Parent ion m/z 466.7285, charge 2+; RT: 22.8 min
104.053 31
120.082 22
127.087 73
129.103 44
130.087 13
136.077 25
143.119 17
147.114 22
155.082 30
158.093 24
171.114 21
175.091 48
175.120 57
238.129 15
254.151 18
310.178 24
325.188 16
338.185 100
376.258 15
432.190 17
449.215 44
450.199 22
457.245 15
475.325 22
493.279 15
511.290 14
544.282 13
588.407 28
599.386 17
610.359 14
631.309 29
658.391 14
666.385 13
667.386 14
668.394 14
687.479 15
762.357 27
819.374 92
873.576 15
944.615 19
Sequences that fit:
* LGMSSFYK [0.90]
Chemical formula: C43H65N9O12S; Mass error: -5.2 ppm; Bond coverage: 7 of 7; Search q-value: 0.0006; Source protein: Penicillin binding protein transpeptidase domain (DEACI_2550, A0A8S0X5R9); Residues: 372-379; Taxon: Acididesulfobacillus acetoxydans; Precursor neutral mass: 931.442 Da
Fragment assignments:
m/z 147.11: y1
m/z 310.18: y2
m/z 457.25: y3
m/z 544.28: y4
m/z 631.31: y5
m/z 762.36: y6
m/z 819.37: y7
m/z 171.11: b2
m/z 129.10: y1-H2O
m/z 130.09: y1-NH3
m/z 143.12: a2
m/z 104.05: immonium M
m/z 120.08: immonium F
m/z 136.08: immonium Y
Probably co-isolated: AMPGVASVVLVTKK/3 at m/z 467.29, with y3 376.26, y4 475.33, y5 588.41, y6 687.48, y9 944.62

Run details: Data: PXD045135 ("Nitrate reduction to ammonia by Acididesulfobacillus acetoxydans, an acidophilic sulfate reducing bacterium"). Sample: Acididesulfobacillus acetoxydans. Sample details: strain: DSM 29876; material: cells; medium: anoxic basal medium with glycerol and yeast extract; time: mid-exponential phase; treatment: nitrate as electron acceptor (20 mM nitrate). The proteins had been digested by trypsin. Acquired on Orbitrap Exploris 480 with HCD.